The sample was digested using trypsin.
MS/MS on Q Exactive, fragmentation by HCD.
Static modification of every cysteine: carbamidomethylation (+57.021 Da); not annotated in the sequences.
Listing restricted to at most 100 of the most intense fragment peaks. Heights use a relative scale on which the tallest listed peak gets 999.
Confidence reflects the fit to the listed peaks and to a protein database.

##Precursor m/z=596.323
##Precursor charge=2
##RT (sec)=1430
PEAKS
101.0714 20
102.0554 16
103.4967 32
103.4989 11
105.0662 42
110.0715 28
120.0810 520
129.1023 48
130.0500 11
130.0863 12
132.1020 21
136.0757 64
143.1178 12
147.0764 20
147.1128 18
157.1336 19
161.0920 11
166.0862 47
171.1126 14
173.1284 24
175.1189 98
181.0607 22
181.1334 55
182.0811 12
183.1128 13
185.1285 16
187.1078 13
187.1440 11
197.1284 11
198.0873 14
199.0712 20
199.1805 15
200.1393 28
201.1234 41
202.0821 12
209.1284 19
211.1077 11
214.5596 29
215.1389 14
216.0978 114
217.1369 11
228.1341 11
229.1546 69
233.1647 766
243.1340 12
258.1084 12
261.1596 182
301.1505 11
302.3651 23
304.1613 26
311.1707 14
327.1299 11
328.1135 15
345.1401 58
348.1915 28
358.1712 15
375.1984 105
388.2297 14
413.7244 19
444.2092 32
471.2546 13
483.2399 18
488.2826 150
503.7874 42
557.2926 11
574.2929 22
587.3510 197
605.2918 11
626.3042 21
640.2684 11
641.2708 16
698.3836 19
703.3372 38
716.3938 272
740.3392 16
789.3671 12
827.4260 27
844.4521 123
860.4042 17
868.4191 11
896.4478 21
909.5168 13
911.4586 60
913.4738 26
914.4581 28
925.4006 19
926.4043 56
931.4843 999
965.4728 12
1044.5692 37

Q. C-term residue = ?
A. Arginine, written R.

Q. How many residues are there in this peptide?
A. It contains 10 residues.

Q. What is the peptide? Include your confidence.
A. FISQEVIAER, high, 99%

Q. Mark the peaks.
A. 101.0714 Imm-Q, 102.0554 Imm-E, 120.0810 Imm-F, 157.1336 int. IA-CO, 173.1284 int. IS-CO, 175.1189 y1, 183.1128 int. IS-H2O, 185.1285 int. IA, 198.0873 int. SQ-H2O, 201.1234 int. IS, 216.0978 int. SQ, 233.1647 a2, 258.1084 int. QE, 261.1596 b2, 304.1613 y2, 327.1299 int. SQE-H2O, 345.1401 int. SQE, 348.1915 b3, 358.1712 y3-NH3, 375.1984 y3, 413.7244 y7-H2O(2+), 444.2092 int. SQEV, 471.2546 y4-NH3, 488.2826 y4, 587.3510 y5, 605.2918 b5, 698.3836 y6-H2O, 716.3938 y6, 827.4260 y7-NH3, 844.4521 y7, 913.4738 y8-H2O, 914.4581 y8-NH3, 931.4843 y8, 1044.5692 y9

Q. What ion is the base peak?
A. The peak at m/z 931.4843 is assigned to y8, which represents the last 8 residues (SQEVIAER), charge 1+.

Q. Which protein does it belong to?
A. GH3 auxin-responsive promoter family protein (NCTC12000_02371, A0A378K755), residues 500 to 509; it is shared, with other genes numbering 4.

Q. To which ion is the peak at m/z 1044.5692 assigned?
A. m/z 1044.5692 is assigned as y9, that is, the last 9 residues (ISQEVIAER), charge 1+.

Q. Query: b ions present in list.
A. b2, b3 and b5.